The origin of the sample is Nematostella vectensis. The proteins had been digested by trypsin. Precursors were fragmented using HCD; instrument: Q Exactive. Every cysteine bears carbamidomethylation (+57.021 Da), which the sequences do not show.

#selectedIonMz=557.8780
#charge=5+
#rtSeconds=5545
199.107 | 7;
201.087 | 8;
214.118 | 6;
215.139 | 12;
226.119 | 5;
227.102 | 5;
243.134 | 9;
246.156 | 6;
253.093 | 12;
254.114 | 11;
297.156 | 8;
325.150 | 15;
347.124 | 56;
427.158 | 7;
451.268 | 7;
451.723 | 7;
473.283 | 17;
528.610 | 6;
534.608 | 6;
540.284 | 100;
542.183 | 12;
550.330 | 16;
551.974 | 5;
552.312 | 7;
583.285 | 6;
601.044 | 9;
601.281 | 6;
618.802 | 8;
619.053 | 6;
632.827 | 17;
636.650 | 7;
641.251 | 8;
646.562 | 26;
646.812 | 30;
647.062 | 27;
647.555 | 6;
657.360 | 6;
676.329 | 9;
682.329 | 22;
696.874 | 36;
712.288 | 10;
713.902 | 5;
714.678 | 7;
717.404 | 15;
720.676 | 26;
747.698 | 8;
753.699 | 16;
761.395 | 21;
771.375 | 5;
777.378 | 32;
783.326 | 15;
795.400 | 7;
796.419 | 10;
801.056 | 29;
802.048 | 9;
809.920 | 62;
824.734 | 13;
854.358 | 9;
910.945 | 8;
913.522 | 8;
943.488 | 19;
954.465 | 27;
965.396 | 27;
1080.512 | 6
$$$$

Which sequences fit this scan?
  ALEAAAVDHSSDPEKFREDLMNIAR, almost certain

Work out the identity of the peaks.
246.156	y2
473.283	y4
717.404	y6
632.827	y10^2
696.874	y11^2
761.395	y12^2
809.920	y13^2
540.284	y13^3
910.945	y15^2
954.465	y16^2
636.650	y16^3
682.329	y17^3
1080.512	y18^2
720.676	y18^3
753.699	y19^3
777.378	y20^3
801.056	y21^3
824.734	y22^3
199.107	internal-PE-CO
201.087	internal-EA
214.118	internal-AAA
215.139	internal-LE-CO
227.102	internal-PE
243.134	internal-LE
253.093	internal-DH
427.158	internal-DHSS

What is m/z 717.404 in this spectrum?
The peak at m/z 717.404 is assigned to y6, which represents the last 6 residues (LMNIAR), charge 1+.

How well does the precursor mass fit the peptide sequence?
Since the calculated m/z is 557.8773, the error works out to +1.3 ppm.